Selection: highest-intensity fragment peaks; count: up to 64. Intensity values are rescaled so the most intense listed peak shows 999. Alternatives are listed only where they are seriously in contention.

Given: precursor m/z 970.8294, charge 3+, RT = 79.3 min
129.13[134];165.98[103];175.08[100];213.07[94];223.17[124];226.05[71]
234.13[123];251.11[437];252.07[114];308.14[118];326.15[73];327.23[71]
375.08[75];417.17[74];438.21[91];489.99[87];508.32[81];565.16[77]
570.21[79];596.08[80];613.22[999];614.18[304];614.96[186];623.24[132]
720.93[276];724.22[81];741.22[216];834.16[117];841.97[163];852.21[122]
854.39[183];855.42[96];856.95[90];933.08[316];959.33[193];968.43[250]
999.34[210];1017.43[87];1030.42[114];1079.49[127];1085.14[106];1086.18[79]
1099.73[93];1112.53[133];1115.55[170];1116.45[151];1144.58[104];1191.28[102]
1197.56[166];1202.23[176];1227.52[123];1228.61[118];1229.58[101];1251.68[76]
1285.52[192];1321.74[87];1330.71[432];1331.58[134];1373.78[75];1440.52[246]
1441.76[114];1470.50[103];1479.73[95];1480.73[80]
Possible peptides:
- LHGTVDTQFIDENPDLFNLKPVQNR, 99%
Formula: C129H200N36O41
Calculated monoisotopic mass: 2909.4672 Da
Explained intensity: 64%
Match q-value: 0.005
Source protein: Pyruvate carboxylase (pc.L, A0A974D4L2)
Species: Xenopus laevis
Measured neutral mass: 2909.466 Da
Specificity: one end was not made by the enzyme
Order taken from the database: E12-N13, P14-D15, P21-V22, Q23-N24
Peak annotations: 175.08 y1, 251.11 b2, 308.14 b3, 417.17 y3, 508.32 b5, 596.08 y5-NH3, 613.22 y5, 614.18 y5 13C, 623.24 b6, 720.93 y12++, 724.22 b7, 741.22 y6, 841.97 b15++, 852.21 b8, 854.39 y7, 855.42 y7 13C, 933.08 y24+++, 968.43 y8, 999.34 b9, 1030.42 y17++, 1085.14 y18-H2O++ or b19++, 1112.53 b10, 1115.55 y9, 1116.45 y9 13C, 1144.58 y19++, 1202.23 y20++, 1227.52 b11, 1228.61 y10, 1229.58 y10 13C, 1251.68 y21++, 1321.74 y23-H2O++, 1330.71 y23++, 1470.50 b13

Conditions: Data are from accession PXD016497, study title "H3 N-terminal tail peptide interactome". The sample was prepared from Xenopus laevis. Sample details: material: egg extract; extract: biotinylated H3.3 N-terminal tail peptide pull-down, streptavidin beads. Peptides were generated by digestion with trypsin. MS/MS on Orbitrap Fusion, fragmentation by HCD. MS2 resolution: low (0.5 m/z tolerance).